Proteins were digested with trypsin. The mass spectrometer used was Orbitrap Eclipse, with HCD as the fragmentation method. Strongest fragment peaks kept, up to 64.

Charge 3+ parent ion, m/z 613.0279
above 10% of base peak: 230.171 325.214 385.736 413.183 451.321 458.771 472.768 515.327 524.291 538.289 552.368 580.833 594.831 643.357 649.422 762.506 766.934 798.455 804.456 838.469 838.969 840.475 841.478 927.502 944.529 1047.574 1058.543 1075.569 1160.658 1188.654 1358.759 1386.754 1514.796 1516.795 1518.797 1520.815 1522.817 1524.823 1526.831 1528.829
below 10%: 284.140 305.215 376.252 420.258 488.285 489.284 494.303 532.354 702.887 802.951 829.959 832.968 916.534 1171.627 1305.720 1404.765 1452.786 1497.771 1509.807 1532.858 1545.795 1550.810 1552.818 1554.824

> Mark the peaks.
intact tag	305.22
y3++	325.21
b1+	376.25
int(PWE)	413.18
y1+	451.32
b5++	472.77
b2-NH3+	515.33
b2+	532.35
b6++	538.29
y2+	552.37
b7++	594.83
b8++	643.36
y3+	649.42
y4+	762.51
b4-NH3+	798.46
a5+	916.53
b5-NH3+	927.50
b5+	944.53
a6+	1047.57
b6-NH3+	1058.54
b6+	1075.57
a7+	1160.66
b7-NH3+	1171.63
b7+	1188.65
y8+	1305.72
a9+	1358.76
b9+	1386.75

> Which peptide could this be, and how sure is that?
[TMTpro]-ARPWEMLPTK[TMTpro] (99%)

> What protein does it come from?
Filamin-binding LIM protein 1 (Fblim1, Q71FD7), residues 40 to 49.

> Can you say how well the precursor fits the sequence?
Computed m/z 613.0265, giving +2.3 ppm error.